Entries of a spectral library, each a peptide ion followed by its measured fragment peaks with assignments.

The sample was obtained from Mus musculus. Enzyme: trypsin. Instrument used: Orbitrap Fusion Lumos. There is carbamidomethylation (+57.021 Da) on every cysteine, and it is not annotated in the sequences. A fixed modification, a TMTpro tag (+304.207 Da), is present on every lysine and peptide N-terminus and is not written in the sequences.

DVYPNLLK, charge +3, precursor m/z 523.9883
110.071 143
112.112 26
120.080 225
136.075 253 imm(Y)
159.091 52
167.081 51
169.133 139
173.149 16
175.118 82
183.112 18
183.149 31
184.107 46 int(PN-CO)
197.128 86
199.107 85
199.180 18
201.123 18
211.144 16
212.102 294 int(PN)
225.098 26
225.196 28
227.102 54
229.118 23
230.170 160
232.176 32
240.097 17
248.193 18
254.146 19
280.165 177
288.202 27
305.214 180 whole tag
311.134 23
321.208 18
323.224 79
325.186 65 int(PNL)
326.170 35
355.160 23
362.235 23
376.251 35
388.287 60
389.250 35
390.303 29
393.249 47
406.261 30
418.298 174
420.240 451 b1
433.272 37
434.256 62
450.316 43
451.319 999 y1
452.282 31
461.303 35
475.319 89
491.314 85 a2
507.309 40
517.366 110
519.309 626 b2
522.355 36
531.381 43
533.324 86
550.387 53
564.403 387 y2
588.330 34
588.403 75
590.346 107
591.308 46
597.319 46
598.386 28
608.356 147
621.424 23
632.392 78
654.376 174 a3
675.435 26
677.487 83 y3
679.428 40
681.369 22
682.371 749 b3
693.445 34
703.430 38
707.402 21
721.440 135
728.359 47
735.398 101
738.376 49
742.439 20
772.462 65
776.482 22
782.446 25
791.529 39 y4
800.457 47
806.483 18
808.471 50
848.483 24
865.471 40 a5
867.419 18
885.545 40
890.555 21
891.565 43
892.395 21
893.466 227 b5
913.541 85
Reliability: very strong, 99%

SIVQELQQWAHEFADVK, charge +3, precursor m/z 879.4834
110.071 124 imm(H)
120.080 130 imm(F)
136.075 108
141.102 23
148.841 23
148.851 45
148.864 79
148.884 54
148.894 33
155.081 26
159.091 58 imm(W)
169.097 27
171.076 37
171.112 62
173.128 25
175.118 74
181.096 54
183.112 26
183.149 30
197.128 24
199.107 82
201.123 70
209.103 25
212.102 42
224.103 27
226.118 32
229.118 29
230.169 135
238.118 24
242.113 23
242.149 24
243.133 24
250.118 165
254.149 84
256.126 42
258.108 27
267.108 31
268.128 190
282.144 25
284.160 24
286.139 60
305.213 106 whole tag
312.155 24
323.224 86
351.165 34
353.217 35
371.228 30
376.250 29
388.287 52
392.245 50 b1
399.223 35
404.281 53
418.297 79
420.240 70
431.251 24
436.255 43
451.319 358 y1
471.302 28
505.329 83 b2
519.308 34
531.381 57
533.324 52
535.321 42
539.314 41
548.372 57
550.387 91 y2
564.402 50
604.397 83 b3
610.388 24
634.370 28
638.382 91
648.408 49
660.423 73
662.367 422
705.387 30
706.441 22
729.425 45
732.455 52 b4
733.441 31
759.492 68
761.434 999
776.408 25
861.497 238 b5
874.518 620
883.519 35 y5
945.555 454
960.506 26
974.583 36 b6
975.574 112
1012.561 29 y6
1014.574 306
1032.587 119
1097.611 80
1102.638 70 b7
1105.635 26
1115.623 340
1133.632 75
1149.621 33 y7
1202.593 28
2241.109 55
Reliability: very strong, 99%

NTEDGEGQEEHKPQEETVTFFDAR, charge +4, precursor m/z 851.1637
110.071 654 imm(H)
114.066 36
115.086 49
120.080 51 imm(F)
136.075 53
155.092 36
158.092 88 y1-NH3
167.092 83
175.118 415 y1
186.087 52 int(GQ)
187.071 62 int(GE)
195.087 447
198.123 48 int(PQ-CO)
221.127 47 int(TF-CO)
226.118 153 int(PQ)
229.129 52 y2-NH3
230.170 233
232.176 35
241.081 65
246.155 901 y2
249.123 45 int(TF)
294.166 53
298.103 37
302.097 48 int(EDG)
304.210 35
305.214 600 whole tag
312.177 889
315.129 39 int(EGQ)
323.224 63
340.139 351
344.156 35 y3-NH3
355.160 76 int(PQE)
358.150 322
388.287 540
410.169 34 int(FFD)
419.256 171 b1
420.239 72
427.204 90
443.240 51
448.706 32
451.319 120
456.207 33
461.303 105
471.233 86
484.202 70 int(PQEE)
508.252 47 y4
515.205 48
520.304 134 b2
530.361 34 int(KP)
567.240 57
632.782 38
649.345 182 b3
654.991 48 b12+++
655.318 170 y5
666.307 41
720.343 36 y12++
751.835 36
756.365 139 y6
764.372 365 b4
765.831 41 b11++
767.292 34
768.398 92
774.345 34
808.438 33
821.393 155 b5
842.401 105
855.433 82 y7
922.442 100 a6
950.434 263 b6
954.493 40
956.479 216 y8
981.983 51 b12++
1005.020 37 y14++
1007.455 135 b7
1044.505 107
1085.521 167 y9
1135.512 102 b8
1194.527 45
1197.554 32
1199.091 35
1214.562 194 y10
1230.568 291
1264.555 120 b9
1342.617 40 y11
1343.649 207
1393.594 196 b10
1395.649 72
1421.663 42 y12-H2O
1439.671 999 y12
1507.715 101
1530.655 37 b11
1543.821 43
1546.843 39
1547.825 35
1564.735 147
1716.849 32
1718.845 36
1871.974 113 y13
1934.963 60
3401.598 207
Reliability: very strong, 99%

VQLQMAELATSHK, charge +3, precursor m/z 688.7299
110.071 252 imm(H)
120.080 188
136.075 78
156.076 32
158.092 22
159.091 21
166.085 75
167.092 23
173.092 24 int(AT)
173.128 23
175.089 32 int(MA-CO)
175.118 76
181.579 26
183.149 22
185.128 22 int(LA)
199.107 26
201.086 69 int(AE)
201.122 31
203.084 49 int(MA)
207.112 23
225.097 51 int(SH)
227.102 74
230.169 220
232.176 58
242.149 110 int(QL)
243.133 33 int(EL)
248.193 21
253.118 28
305.213 368 whole tag
314.116 22 int(MAE-H2O)
321.209 23
323.225 115
331.142 37 int(QMA)
331.729 72
332.127 51 int(MAE)
353.181 28
370.207 31 int(QLQ)
376.287 86 a1
388.287 182
390.303 90
404.282 328 b1
418.297 156
421.308 27
424.250 39 y5++
434.259 24
450.316 36
451.319 829 y1
452.282 33
465.248 34
488.283 43
488.785 57
489.334 44
504.344 38 a2
532.340 784 b2
538.350 38
547.339 133
548.372 36
560.371 40
561.331 24
564.403 39
565.365 27
565.405 42
576.330 21
588.377 493 y2
617.429 59 a3
629.393 45
645.423 533 b3
647.403 100
649.390 27
662.451 31
675.409 337 y3
694.407 34
728.469 46
737.516 40
745.487 51 a4
760.489 23
773.434 23
773.482 999 b4
776.456 171 y4
794.444 25
812.453 43
813.454 52
820.427 27
822.465 22
830.520 30
831.523 42
847.493 144 y5
904.522 382 b5
925.534 21
926.538 44
959.561 25
960.575 85 y6
975.560 159 b6
979.642 69
1089.616 50 y7
1104.601 313 b7
1160.659 51 y8
1205.736 57
1216.716 53
1219.726 420
Reliability: very strong, 99%

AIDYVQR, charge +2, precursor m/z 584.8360
110.071 24
112.087 23 imm(R-NH3)
115.086 17
116.070 40
136.075 155 imm(Y)
154.061 14
157.108 10 y1-H2O
157.133 12
158.092 50 y1-NH3
171.087 16
172.071 15
175.118 300 y1
211.107 10
216.097 10
222.132 20
225.134 23
226.118 23
227.102 15
228.134 34 int(VQ)
229.118 25 int(ID)
230.170 55
232.176 12
235.143 44
241.129 11
244.129 10
251.099 46
268.140 68
269.124 56
279.097 39 int(DY)
286.150 140 y2-NH3
300.155 28
302.207 24
303.177 45 y2
305.214 46 whole tag
323.224 23
330.202 11
348.256 31 a1
368.192 19
375.199 15
376.251 97 b1
378.165 22 int(DYV)
385.219 30 y3-NH3
388.287 11
391.196 10 int(YVQ)
392.181 50 int(IDY)
402.245 41 y3
427.295 14
433.272 13
445.245 11
447.236 15
449.243 19
451.319 18
463.216 13
466.240 12
473.301 18
489.334 48 b2
491.248 11 int(IDYV)
548.281 46 y4-NH3
565.308 595 y4
567.284 19
582.304 13
604.361 340 b3
646.348 12
663.309 25 y5-NH3
680.335 33 y5
718.334 19
736.344 27
739.429 50 a4
755.413 28
767.424 123 b4
793.417 26 y6
838.495 14 a5
864.455 13
866.492 25 b5
921.475 21
939.496 31
991.501 34
993.509 41
995.516 42
996.516 96
1012.537 999
1012.627 19
Reliability: very strong, 99%